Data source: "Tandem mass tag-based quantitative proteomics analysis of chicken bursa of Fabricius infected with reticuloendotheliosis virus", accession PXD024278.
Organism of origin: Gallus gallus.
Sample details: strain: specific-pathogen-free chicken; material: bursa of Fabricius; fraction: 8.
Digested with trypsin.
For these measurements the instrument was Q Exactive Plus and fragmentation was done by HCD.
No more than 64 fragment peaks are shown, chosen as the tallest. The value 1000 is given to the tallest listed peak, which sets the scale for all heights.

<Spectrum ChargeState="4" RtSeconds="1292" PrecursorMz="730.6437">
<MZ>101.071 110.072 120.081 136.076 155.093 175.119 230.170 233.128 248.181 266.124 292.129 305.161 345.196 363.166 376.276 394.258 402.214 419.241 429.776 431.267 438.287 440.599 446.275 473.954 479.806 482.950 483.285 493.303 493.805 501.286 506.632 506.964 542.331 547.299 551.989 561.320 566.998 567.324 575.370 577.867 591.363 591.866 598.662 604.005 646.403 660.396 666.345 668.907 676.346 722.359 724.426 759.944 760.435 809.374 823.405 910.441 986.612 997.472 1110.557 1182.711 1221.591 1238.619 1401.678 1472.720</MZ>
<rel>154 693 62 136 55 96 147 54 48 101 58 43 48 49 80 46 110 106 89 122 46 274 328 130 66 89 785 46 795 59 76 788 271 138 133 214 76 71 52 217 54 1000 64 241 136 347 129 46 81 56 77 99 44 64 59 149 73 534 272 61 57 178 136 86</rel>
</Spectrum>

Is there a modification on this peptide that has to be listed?
Yes. Mods: a TMT 6/10/11-plex tag on the N-terminus and a TMT 6/10/11-plex tag on K1.

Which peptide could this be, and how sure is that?
(+229.16)-K(+229.16)AEAQPVHQAYQISSFEQPFR, very high

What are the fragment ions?
101.07: imm Q, 110.07: imm H, 120.08: imm F, 136.08: imm Y, 175.12: y1+, 230.17: whole tag, 266.12: int HQ, 292.13: int YQ, 305.16: y2-NH3+, 363.17: int QAY, 394.26: b3++, 402.21: y3-NH3+, 419.24: y3+, 429.78: b4++, 440.60: b8+++, 483.29: b9+++, 493.81: b5++, 506.96: b10+++, 542.33: b6++, 547.30: y4+, 561.32: b11+++, 591.87: b7++, 604.01: b12+++, 660.40: b8++, 676.35: y5+, 724.43: b9++, 759.94: b10++, 823.41: y6+, 910.44: y7+, 986.61: b5+, 997.47: y8+, 1110.56: y9+, 1221.59: y10-NH3+, 1238.62: y10+, 1401.68: y11+, 1472.72: y12+

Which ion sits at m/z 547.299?
At m/z 547.299: y4+, corresponding to the last 4 residues (QPFR), charge 1+.